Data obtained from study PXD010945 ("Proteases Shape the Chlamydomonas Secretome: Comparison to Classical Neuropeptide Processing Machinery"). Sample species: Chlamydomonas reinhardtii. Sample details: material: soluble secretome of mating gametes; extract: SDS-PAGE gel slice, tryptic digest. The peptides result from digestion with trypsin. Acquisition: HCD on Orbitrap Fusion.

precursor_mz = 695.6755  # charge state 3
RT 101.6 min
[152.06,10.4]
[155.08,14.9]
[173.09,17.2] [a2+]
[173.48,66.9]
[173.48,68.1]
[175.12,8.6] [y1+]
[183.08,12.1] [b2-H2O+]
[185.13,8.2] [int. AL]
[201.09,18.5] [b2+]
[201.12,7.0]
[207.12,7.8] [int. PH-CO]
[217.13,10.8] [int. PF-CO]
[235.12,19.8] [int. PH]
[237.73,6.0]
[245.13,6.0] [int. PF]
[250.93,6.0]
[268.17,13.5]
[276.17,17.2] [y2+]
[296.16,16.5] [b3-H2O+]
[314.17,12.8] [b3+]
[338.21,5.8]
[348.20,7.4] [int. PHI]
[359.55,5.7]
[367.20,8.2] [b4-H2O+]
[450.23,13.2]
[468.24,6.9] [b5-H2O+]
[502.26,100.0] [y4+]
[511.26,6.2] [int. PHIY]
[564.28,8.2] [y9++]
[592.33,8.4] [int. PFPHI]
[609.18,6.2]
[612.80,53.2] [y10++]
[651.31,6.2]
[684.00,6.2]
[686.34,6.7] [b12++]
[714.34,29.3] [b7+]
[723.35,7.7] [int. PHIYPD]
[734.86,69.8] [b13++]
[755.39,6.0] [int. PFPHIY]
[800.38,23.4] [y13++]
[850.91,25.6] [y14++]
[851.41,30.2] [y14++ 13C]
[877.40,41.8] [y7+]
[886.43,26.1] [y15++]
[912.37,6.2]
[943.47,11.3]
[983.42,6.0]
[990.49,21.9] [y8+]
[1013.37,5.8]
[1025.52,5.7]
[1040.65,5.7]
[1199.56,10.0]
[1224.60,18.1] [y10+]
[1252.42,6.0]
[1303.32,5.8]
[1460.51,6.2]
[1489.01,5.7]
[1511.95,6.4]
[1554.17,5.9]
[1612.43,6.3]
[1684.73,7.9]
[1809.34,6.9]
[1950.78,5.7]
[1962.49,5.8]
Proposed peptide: EALATMPFPHIYPDPETR - almost certain, 99%
Molecular formula: C95H141N23O28S
Error: +0.5 ppm
Intensity explained: 65%
Cleavages seen: 14 of 17
Protein: histidinol-phosphate transaminase (CHLRE_16g672385v5, A8J3D3)
Protein positions: 65-82
Protein's organism: Chlamydomonas reinhardtii
Measured neutral mass: 2084.005 Da